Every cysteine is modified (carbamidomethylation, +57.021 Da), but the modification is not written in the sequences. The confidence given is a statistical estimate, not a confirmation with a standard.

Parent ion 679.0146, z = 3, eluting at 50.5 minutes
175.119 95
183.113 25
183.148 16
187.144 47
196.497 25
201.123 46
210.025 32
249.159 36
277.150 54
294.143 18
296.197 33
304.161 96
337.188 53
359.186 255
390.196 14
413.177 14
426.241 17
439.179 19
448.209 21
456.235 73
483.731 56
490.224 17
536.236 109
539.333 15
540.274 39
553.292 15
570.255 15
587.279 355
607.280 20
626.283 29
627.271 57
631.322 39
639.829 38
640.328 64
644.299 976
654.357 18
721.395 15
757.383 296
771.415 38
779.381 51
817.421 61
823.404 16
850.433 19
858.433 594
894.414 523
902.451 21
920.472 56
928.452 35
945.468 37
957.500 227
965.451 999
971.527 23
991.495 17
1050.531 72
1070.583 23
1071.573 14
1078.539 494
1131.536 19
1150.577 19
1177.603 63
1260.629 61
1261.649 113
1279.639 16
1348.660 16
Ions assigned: 965.451: b9; 644.299: y6; 858.433: y8; 894.414: b8; 1078.539: b10; 587.279: y5; 757.383: y7; 359.186: b3; 957.500: y9; 536.236: PPPED internal; 304.161: y2; 175.119: y1; 456.235: b4; 1177.603: b11; 1260.629: b12-H2O; 627.271: y6-NH3; 277.150: b5 2+; 779.381: b7; 201.123: VT internal; 631.322: b12-NH3 2+; 639.829: b12 2+; 626.283: y6-H2O; 183.113: VT-H2O internal; 1070.583: y10; 439.179: PPED internal; 294.143: y5 2+; 490.224: y4; 553.292: b5; 570.255: y5-NH3; 390.196: b7 2+
Possible sequences: {"RAMPPPEDALVTLGPGEER": 0.99}
Formula: C87H143N25O29S; Theoretical neutral mass: 2034.0204 Da; Precursor error: +0.8 ppm; Bond coverage: 14 of 18; Source protein: Uncharacterized protein (SMACR_07574, A0A8S9A1C1); Location: 78-96; Stretches of unproven order: R1-M3, P6-E7, G16-E17

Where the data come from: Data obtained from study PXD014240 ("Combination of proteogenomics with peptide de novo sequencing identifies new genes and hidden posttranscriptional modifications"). The sample originates from Sordaria macrospora. Proteolysis: trypsin.